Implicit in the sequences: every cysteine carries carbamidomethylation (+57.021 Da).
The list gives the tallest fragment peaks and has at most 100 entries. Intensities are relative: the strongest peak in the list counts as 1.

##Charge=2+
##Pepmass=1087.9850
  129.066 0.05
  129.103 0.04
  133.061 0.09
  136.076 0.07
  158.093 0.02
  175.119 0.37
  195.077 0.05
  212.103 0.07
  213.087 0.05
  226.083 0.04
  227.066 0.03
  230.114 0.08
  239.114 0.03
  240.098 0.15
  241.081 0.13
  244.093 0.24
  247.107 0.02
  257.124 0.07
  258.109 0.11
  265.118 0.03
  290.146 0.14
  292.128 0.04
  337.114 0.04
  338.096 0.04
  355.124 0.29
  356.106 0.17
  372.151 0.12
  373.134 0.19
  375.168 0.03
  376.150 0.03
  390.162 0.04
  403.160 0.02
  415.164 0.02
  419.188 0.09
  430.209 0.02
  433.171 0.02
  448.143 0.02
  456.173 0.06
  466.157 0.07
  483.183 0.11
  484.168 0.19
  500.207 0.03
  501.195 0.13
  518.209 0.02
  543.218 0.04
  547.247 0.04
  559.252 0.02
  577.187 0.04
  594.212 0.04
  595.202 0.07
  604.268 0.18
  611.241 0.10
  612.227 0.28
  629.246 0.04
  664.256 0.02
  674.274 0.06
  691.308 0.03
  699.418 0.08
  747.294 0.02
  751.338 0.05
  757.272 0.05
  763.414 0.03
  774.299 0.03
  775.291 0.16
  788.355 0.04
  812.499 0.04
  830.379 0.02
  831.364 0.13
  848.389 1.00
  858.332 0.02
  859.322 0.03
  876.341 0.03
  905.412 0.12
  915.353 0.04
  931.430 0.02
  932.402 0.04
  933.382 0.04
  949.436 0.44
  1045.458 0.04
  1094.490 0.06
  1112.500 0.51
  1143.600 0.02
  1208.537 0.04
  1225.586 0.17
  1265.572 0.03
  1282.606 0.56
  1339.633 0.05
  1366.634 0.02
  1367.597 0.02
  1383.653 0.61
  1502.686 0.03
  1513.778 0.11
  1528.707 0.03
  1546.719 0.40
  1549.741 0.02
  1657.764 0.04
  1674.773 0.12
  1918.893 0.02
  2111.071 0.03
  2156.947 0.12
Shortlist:
1. QEDQQYTGLYTPFGQEDR, 99%
Modified residues: none
Calculated mass: 2173.9552 Da
Mass error: +0.1 ppm
Bond coverage: 16 of 17
Measured neutral mass: 2173.955 Da
Annotation: 136.076 (imm Y), 158.093 (y(1)-NH3+), 175.119 (y(1)+), 230.114 (a(2)+), 240.098 (b(2)-H2O+), 241.081 (b(2)-NH3+), 244.093 (internal DQ), 247.107 (internal YT-H2O), 257.124 (internal QQ), 258.109 (b(2)+), 265.118 (internal YT), 290.146 (y(2)+), 292.128 (internal QY), 355.124 (b(3)-H2O+), 356.106 (b(3)-NH3+), 372.151 (internal DQQ), 373.134 (b(3)+), 419.188 (y(3)+), 430.209 (internal PFGQ), 483.183 (b(4)-H2O+), 484.168 (b(4)-NH3+), 501.195 (b(4)+), 547.247 (y(4)+), 559.252 (internal PFGQE), 604.268 (y(5)+), 611.241 (b(5)-H2O+), 612.227 (b(5)-NH3+), 629.246 (b(5)+), 674.274 (internal PFGQED), 751.338 (y(6)+), 774.299 (b(6)-H2O+), 775.291 (b(6)-NH3+), 830.379 (y(7)-H2O+), 831.364 (y(7)-NH3+), 848.389 (y(7)+), 876.341 (b(7)-NH3+), 931.430 (y(8)-H2O+), 932.402 (y(8)-NH3+), 949.436 (y(8)+), 1045.458 (b(9)-H2O+), 1094.490 (y(9)-H2O+), 1112.500 (y(9)+), 1225.586 (y(10)+), 1265.572 (y(11)-NH3+), 1282.606 (y(11)+), 1366.634 (y(12)-NH3+), 1383.653 (y(12)+), 1528.707 (y(13)-H2O+), 1546.719 (y(13)+), 1674.773 (y(14)+)

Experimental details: The study covers Spodoptera frugiperda and Trichoplusia ni. Recorded for this sample: strain: Sf21; material: cells; extract: tryptic peptides, high pH reversed-phase prefractionated; method: MaxQuant Andromeda peak list, HCD FTMS. Digestion enzyme: trypsin. Peaks come from MaxQuant's processed lists, in which most multiply charged fragments are given as 1+.